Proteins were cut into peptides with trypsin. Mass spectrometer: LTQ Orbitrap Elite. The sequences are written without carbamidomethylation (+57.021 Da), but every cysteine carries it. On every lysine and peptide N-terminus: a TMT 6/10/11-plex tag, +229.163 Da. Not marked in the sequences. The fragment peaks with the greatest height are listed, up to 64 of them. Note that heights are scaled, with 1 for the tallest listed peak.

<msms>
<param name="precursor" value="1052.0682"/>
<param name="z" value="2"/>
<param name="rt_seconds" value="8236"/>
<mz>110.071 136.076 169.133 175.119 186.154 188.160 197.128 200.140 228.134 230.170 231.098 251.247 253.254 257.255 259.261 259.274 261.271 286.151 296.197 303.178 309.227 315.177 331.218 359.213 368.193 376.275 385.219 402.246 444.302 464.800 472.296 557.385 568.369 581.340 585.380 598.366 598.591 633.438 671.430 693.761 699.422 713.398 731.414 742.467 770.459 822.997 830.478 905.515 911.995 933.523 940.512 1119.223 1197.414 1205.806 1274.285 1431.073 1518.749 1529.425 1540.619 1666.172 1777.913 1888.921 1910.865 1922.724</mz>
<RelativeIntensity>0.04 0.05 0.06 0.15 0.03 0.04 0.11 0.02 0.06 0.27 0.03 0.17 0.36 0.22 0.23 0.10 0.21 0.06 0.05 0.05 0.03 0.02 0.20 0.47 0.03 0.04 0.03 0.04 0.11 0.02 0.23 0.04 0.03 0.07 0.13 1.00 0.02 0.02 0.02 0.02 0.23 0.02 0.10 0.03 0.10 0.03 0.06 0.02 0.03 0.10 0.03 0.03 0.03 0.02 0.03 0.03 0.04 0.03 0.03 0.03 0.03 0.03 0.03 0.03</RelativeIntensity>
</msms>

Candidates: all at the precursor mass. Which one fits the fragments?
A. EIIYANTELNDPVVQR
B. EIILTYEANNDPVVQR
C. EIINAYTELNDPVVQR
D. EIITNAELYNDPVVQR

Select C (EIINAYTELNDPVVQR).

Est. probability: 0.99
Assignments:
| m/z | ion |
|---|---|
| 136.076 | imm Y |
| 169.133 | internal-PV-CO |
| 175.119 | y1 |
| 197.128 | internal-PV |
| 200.140 | internal-IN-CO |
| 228.134 | internal-IN |
| 230.170 | tag ion |
| 231.098 | internal-TE |
| 286.151 | y2-NH3 |
| 296.197 | internal-PVV |
| 303.178 | y2 |
| 331.218 | a1 |
| 359.213 | b1 |
| 385.219 | y3-NH3 |
| 402.246 | y3 |
| 444.302 | a2 |
| 472.296 | b2 |
| 557.385 | a3 |
| 581.340 | y5-NH3 |
| 585.380 | b3 |
| 598.366 | y5 |
| 671.430 | a4 |
| 699.422 | b4 |
| 713.398 | y6 |
| 742.467 | a5 |
| 770.459 | b5 |
| 933.523 | b6 |
| 940.512 | y8 |
| 1518.749 | y13 |